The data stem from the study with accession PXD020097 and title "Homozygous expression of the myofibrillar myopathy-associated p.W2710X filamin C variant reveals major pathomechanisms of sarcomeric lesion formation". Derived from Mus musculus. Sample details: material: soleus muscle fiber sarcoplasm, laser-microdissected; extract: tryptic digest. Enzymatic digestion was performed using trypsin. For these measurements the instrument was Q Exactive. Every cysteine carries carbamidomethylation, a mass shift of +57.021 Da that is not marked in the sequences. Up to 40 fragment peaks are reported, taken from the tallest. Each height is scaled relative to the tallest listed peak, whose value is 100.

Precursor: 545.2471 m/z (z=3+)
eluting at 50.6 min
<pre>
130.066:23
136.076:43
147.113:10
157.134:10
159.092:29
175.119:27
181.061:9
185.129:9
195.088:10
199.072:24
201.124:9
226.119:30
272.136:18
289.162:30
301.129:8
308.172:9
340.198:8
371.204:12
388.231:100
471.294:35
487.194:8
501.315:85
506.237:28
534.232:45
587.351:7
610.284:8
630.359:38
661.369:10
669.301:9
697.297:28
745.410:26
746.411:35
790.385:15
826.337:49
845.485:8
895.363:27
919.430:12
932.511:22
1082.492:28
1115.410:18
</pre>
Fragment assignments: y1 175.119, y2 289.162, y3 388.231, y4 501.315, y5 630.359, y6 790.385, y7 919.430, y8 1082.492, y9^2+ 610.284, y2-NH3 272.136, y3-NH3 371.204, b5-H2O 534.232, b6-H2O 697.297, b7-H2O 826.337, b9-H2O 1115.410, int. GH 195.088, int. HY 301.129, int. LGH 308.172, int. GHYE 487.194, Y immonium 136.076
Proposed peptide: EDLGHYECELVNR 99%
Elemental formula: C68H104N20O25S; Precursor mass error: -0.5 ppm; Intensity explained: 62%; Bonds covered: 9 of 12; Observed mass: 1632.719 Da; Stretches of unproven order: E1-G4